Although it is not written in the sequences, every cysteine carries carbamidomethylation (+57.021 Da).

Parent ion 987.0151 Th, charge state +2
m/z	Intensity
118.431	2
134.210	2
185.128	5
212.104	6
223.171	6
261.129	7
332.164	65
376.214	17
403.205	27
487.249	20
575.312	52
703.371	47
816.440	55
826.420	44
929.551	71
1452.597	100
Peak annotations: 185.128 [b2] | 332.164 [b3] | 376.214 [y4] | 487.249 [y5-NH3] | 575.312 [y6] | 703.371 [y7] | 929.551 [y9]
Best hit: LAM[+15.9949]IAYM[+15.9949]AFILQAQATGK
Certainty: 90%
PTMs: oxidation on M3 and oxidation on M7; Chemical formula: C89H145N21O25S2; Intensity explained: 53%; Cleavages seen: 6 of 17; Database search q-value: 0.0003; Protein match: Chlorophyll a-b binding protein, chloroplastic (LhcI-3, Q75VY8); Measured neutral mass: 1972.016 Da

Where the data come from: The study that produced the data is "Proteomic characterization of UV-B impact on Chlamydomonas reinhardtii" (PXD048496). Sample from Chlamydomonas reinhardtii. Recorded for this sample: material: cells, membrane-enriched pellet; treatment: control (UV-B blocked); time: 16 h; medium: High Salt Medium. Digest: trypsin. Source instrument: Q Exactive HF.